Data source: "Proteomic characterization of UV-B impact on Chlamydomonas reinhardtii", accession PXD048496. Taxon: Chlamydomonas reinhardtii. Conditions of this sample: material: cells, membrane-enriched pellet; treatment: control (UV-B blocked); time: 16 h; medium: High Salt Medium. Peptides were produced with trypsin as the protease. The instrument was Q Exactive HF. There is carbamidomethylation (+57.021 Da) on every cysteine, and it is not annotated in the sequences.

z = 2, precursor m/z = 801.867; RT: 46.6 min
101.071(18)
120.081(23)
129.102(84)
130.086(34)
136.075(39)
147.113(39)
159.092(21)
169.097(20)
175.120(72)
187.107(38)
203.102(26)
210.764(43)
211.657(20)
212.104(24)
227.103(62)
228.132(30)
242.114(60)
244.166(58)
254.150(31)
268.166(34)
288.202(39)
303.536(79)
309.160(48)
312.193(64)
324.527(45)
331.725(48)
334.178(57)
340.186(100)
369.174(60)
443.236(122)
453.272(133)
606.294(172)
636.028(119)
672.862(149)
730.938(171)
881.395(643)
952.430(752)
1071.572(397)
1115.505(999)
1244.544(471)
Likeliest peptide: TTGVEYAMQQFGDR
Probability correct: 90%
Intensity explained: 57% | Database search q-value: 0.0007
Fragment matches:
- 175.120: y1
- 881.395: y7
- 952.430: y8
- 1115.505: y9
- 1244.544: y10
- 203.102: b2
- 242.114: b3-H2O
- 101.071: immonium Q
- 120.081: immonium F
- 136.075: immonium Y